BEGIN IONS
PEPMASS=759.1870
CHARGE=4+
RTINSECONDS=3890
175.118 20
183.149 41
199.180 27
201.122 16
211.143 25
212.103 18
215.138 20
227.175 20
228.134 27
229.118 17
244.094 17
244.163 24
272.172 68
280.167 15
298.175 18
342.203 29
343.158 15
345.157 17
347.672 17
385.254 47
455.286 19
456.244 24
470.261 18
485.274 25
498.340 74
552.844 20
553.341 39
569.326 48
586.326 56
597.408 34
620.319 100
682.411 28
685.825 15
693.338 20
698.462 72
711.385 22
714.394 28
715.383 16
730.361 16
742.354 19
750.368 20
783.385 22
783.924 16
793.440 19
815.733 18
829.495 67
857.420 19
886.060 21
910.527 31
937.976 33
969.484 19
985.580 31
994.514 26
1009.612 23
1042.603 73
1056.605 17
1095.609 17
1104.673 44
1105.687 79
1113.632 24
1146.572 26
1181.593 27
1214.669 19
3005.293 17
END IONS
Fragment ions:
175.12 → y1
272.17 → y2
385.25 → y3
498.34 → y4
597.41 → y5
698.46 → y6
829.50 → y7
985.58 → y9
1042.60 → y10
1113.63 → y11
1214.67 → y12
228.13 → b2
343.16 → b3
456.24 → b4
569.33 → b5
682.41 → b6
910.53 → b8
280.17 → VTP-H2O internal
298.18 → VTP internal
342.20 → DLL internal
345.16 → GGVM internal
455.29 → DLLL internal
470.26 → QDLL internal
Proposed peptides:
  VQDLLLLDVTPLSLGLETAGGVMTVLIPR 99%
PTMs: none
Share of listed intensity explained: 43%
Cleavages seen: 17 of 28
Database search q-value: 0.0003
Precursor neutral mass: 3032.719 Da
Order not shown by the fragments: V1-Q2, L7-D8, V9-E17, G21-V22

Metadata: Sample source (organism): Nicotiana benthamiana. Conditions of this sample: material: leaf; treatment: vehicle (DMSO). Protease for the digest: trypsin. Fragmentation: HCD; instrument: Q Exactive.